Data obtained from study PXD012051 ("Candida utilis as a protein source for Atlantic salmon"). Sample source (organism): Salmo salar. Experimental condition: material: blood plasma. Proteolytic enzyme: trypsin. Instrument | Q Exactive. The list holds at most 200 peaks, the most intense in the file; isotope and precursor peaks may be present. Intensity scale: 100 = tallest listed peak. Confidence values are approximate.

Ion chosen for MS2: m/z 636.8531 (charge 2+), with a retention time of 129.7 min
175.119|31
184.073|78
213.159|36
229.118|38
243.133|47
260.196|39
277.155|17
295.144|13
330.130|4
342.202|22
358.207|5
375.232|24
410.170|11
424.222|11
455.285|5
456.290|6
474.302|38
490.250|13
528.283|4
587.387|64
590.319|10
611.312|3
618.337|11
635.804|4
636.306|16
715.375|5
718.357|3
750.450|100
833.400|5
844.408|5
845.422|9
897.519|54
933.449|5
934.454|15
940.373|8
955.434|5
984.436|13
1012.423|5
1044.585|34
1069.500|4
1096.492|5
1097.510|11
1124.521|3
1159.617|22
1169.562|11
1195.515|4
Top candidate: LDFFYLVISR (very strong, 99%)
Elemental formula: C63H93N13O15
Calculated monoisotopic mass: 1271.6914 Da
Mass error: +0.2 ppm
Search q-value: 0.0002
Neutral mass: 1271.692 Da
Cleavage: one end was not made by the enzyme
Residues whose order the peaks leave open: I8-S9
Peak identities:
175.119 → y1
213.159 → int. LV
229.118 → b2
277.155 → int. YL
295.144 → int. FF
358.207 → y3-NH3
375.232 → y3
410.170 → int. DFF
424.222 → int. FYL
456.290 → y4-H2O
474.302 → y4
587.387 → y5
750.450 → y6
897.519 → y7
1044.585 → y8
1159.617 → y9